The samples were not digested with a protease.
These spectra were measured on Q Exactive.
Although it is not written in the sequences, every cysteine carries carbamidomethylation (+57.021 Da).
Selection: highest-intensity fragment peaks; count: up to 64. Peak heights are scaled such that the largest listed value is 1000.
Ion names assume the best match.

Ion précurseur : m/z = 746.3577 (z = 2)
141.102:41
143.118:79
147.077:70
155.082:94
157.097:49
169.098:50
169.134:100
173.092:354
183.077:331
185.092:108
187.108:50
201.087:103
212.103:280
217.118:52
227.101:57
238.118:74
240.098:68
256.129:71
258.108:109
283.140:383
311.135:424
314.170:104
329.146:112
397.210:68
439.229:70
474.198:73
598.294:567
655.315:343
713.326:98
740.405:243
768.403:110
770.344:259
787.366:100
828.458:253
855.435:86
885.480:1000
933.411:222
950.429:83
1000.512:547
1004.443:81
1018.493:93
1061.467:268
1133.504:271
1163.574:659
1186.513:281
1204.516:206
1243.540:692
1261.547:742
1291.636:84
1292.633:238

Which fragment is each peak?
m/z 155.08: int(GP)
m/z 173.09: a2
m/z 183.08: b2-H2O
m/z 201.09: b2
m/z 240.10: b3-H2O
m/z 258.11: b3
m/z 311.14: b4-H2O
m/z 329.15: b4
m/z 474.20: b5-H2O
m/z 598.29: int(PRTADG)
m/z 828.46: y8
m/z 885.48: y9
m/z 1000.51: y10
m/z 1163.57: y11
m/z 1186.51: b12-H2O
m/z 1204.52: b12
m/z 1243.54: b13-H2O
m/z 1261.55: b13
m/z 1291.64: y13

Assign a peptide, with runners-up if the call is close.
EAGAYDGPRTADGIV
How sure: 0.99
Also possible: n/a